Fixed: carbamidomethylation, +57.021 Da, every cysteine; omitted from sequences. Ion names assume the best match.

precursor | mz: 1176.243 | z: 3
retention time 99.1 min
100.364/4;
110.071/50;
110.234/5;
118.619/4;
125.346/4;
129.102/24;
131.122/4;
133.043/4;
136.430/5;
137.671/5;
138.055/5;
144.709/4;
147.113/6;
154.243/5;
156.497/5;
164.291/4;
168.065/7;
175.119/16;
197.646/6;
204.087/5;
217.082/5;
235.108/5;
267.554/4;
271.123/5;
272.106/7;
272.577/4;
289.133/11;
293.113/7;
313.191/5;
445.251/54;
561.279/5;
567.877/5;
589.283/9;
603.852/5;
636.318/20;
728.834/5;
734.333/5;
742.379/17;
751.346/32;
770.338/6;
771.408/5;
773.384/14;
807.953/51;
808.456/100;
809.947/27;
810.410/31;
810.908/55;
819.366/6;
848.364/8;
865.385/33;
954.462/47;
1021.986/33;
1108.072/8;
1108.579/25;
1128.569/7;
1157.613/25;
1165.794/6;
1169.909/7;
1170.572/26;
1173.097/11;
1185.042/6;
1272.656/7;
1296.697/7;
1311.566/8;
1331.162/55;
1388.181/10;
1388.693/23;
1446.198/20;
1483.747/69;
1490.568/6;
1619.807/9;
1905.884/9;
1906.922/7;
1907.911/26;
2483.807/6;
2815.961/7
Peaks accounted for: 110.071 (immonium H); 133.043 (immonium C(cam)); 175.119 (y1); 217.082 (int(DT)); 235.108 (int(FS)); 271.123 (b2-H2O); 272.106 (b2-NH3); 289.133 (b2); 293.113 (int(YE)); 445.251 (y4); 636.318 (b5); 742.379 (y16^2); 751.346 (b6); 773.384 (y8); 810.908 (y17^2); 848.364 (b7-NH3); 865.385 (b7); 1021.986 (b18^2); 1108.072 (y23^2); 1108.579 (y23^2 isotope); 1157.613 (y12); 1169.909 (precursor-H2O^3); 1185.042 (b22^2); 1272.656 (y13); 1311.566 (b11); 1331.162 (y27^2); 1388.181 (y28^2); 1388.693 (y28^2 isotope); 1483.747 (y16); 1905.884 (b17)
Sequence: KCFSIDNPGYEPEVVAVHPGGDTVAIGGVDGNVR as its M+1 isotope - 90%
PTMs: only the fixed ones
Elemental formula: C153H237N43O51S
Theoretical neutral mass: 3524.6994 Da
Explained intensity: 53%
Protein's organism: Homo sapiens
Precursor neutral mass: 3525.707 Da (M+1 peak)

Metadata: The origin of the sample is Homo sapiens. Digested with trypsin. Fragmentation method: HCD.